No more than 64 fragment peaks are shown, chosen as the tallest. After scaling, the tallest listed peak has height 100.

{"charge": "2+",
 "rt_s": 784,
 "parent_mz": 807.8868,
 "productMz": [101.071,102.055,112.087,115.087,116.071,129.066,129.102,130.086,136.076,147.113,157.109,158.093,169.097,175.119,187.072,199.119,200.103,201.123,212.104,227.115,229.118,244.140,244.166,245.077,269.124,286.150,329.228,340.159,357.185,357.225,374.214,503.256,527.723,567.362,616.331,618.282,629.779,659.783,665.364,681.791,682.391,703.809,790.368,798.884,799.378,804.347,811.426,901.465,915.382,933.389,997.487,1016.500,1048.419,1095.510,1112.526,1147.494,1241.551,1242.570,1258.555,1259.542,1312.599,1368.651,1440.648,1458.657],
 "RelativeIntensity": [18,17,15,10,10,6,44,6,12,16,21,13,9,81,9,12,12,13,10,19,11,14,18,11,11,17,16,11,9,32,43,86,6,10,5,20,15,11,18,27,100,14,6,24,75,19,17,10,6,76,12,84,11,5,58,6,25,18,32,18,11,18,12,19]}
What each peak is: y1 +R (175.119); y3 +AQ (374.214); y4 +E (503.256); y5 +D (618.282); y7 +GE (804.347); y8 +E (933.389); y9 +D (1048.419); y11 +PL (1258.555); y11^2+ (629.779); y13 +SI (1458.657); b2 +RS (244.140); b3 +I (357.225); b5 +PL (567.362); b6 +D (682.391); b7 +E (811.426); b9 +GE (997.487); b10 +D (1112.526); b11 +E (1241.551); b12 +A (1312.599); b13 +Q (1440.648); y1-H2O (157.109); y1-NH3 (158.093); y2-NH3 (286.150); y3-NH3 (357.185); y8-H2O (915.382); b2-NH3 (227.115); b6-NH3 (665.364); a3 (329.228); precursor-H2O^2+ (798.884); precursor-NH3^2+ (799.378); internal EG (187.072); internal AQ (200.103); internal SI (201.123); internal LD (229.118); internal DE (245.077); Q immonium (101.071); E immonium (102.055); R-NH3 immonium (112.087)
Ranked matches:
1. RSIPLDEGEDEAQR, confident, 99%
PTMs: none | Formula: C65H107N21O27 | Calculated mass: 1613.7645 Da | Bonds covered: 11 of 13 | Measured neutral mass: 1613.759 Da

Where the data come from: Species of origin: Homo sapiens. The sample: run type: fraction series; material: post-mortem brain tissue; clinical group: dementia; fraction: ERLIC fraction 12. Dissociation method: HCD.